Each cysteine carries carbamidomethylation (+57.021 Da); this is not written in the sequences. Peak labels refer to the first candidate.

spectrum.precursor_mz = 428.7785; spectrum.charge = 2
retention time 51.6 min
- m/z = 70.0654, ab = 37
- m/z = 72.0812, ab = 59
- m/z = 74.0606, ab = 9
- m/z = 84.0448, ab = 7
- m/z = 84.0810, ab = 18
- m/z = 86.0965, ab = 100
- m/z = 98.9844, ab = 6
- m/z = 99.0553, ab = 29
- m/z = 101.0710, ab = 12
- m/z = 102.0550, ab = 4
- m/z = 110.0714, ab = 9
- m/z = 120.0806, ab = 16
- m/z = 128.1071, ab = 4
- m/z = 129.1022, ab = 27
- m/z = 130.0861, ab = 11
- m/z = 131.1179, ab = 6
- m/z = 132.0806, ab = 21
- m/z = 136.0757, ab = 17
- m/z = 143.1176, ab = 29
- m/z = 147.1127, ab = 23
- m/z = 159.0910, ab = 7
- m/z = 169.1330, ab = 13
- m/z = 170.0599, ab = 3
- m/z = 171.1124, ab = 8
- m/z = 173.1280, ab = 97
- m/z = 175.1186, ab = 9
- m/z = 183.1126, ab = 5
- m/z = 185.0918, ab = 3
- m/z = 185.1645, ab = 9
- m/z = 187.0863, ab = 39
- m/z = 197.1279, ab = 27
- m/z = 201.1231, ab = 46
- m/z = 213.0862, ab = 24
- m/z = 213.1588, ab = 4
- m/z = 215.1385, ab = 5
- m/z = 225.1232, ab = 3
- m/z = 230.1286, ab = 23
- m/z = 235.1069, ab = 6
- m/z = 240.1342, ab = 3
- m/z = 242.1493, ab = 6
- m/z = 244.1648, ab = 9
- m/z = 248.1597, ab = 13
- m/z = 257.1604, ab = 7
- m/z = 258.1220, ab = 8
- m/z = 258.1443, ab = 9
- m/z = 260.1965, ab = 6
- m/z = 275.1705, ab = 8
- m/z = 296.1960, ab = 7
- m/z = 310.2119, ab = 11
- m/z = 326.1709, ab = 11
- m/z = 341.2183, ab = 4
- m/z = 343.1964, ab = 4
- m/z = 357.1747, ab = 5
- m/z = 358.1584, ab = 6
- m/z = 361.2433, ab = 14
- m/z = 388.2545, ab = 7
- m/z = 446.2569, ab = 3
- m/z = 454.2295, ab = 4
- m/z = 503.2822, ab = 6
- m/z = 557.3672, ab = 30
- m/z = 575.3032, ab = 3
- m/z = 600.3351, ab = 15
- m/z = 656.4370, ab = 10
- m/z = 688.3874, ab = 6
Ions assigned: 70.0654 is immonium P; 72.0812 is immonium V; 74.0606 is a1; 84.0810 is immonium K-NH3; 86.0965 is immonium L/I; 129.1022 is y1-H2O; 130.0861 is y1-NH3; 147.1127 is y1; 169.1330 is internal VP-CO; 173.1280 is a2; 183.1126 is b2-H2O; 185.1645 is internal VL-CO; 197.1279 is internal VP; 201.1231 is b2; 213.1588 is internal VL; 215.1385 is internal LT; 248.1597 is y2; 296.1960 is internal VVP; 310.2119 is internal PVL; 361.2433 is y3; 557.3672 is y5; 656.4370 is y6
Top hit: TVVPVLTK
Chance of being right: 99%
Also possible: nothing close
Mods: none | Precursor mass error: -0.6 ppm | Bond coverage: 5 of 7 | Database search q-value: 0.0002 | Neutral mass: 855.542 Da

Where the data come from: Taxonomy: Schistosoma mansoni. Recorded for this sample: material: male posterior third (back end); time: adult, 45 days after mouse infection; sex: male. The enzyme used for digestion was trypsin.